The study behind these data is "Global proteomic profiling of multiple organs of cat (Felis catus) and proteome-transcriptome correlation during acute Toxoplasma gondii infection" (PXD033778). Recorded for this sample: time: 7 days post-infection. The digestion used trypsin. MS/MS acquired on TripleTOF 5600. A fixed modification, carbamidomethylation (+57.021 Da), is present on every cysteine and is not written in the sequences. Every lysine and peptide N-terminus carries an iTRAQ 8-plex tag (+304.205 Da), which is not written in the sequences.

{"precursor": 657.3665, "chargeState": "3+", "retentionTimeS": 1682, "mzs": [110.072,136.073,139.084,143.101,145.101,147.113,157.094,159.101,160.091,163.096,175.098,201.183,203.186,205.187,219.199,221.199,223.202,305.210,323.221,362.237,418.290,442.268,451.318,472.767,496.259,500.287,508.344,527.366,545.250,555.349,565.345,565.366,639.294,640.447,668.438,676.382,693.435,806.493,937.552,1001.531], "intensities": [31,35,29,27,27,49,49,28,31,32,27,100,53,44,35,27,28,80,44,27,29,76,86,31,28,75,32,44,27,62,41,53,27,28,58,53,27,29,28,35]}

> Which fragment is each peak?
451.318: y1
508.344: y2
565.366: y3
806.493: y5
442.268: b1
555.349: b2
668.438: b3
472.767: b5^2
1001.531: b6
676.382: y4-17
527.366: a2
640.447: a3
110.072: immonium H
136.073: immonium Y
305.210: tag ion

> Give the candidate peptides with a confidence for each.
HLIEM[Oxidation]GYLQGGK
Estimated confidence: 0.99

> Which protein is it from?
N-acylneuraminate cytidylyltransferase (CMAS, A0ABI7YXC5), residues 223 to 234.

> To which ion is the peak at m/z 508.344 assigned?
The ion at m/z 508.344 is y2, corresponding to the last 2 residues (GK), charge 1+.

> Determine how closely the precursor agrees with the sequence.
Compared with the calculated m/z (657.3712), the error amounts to -7.1 ppm.

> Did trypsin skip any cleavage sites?
No.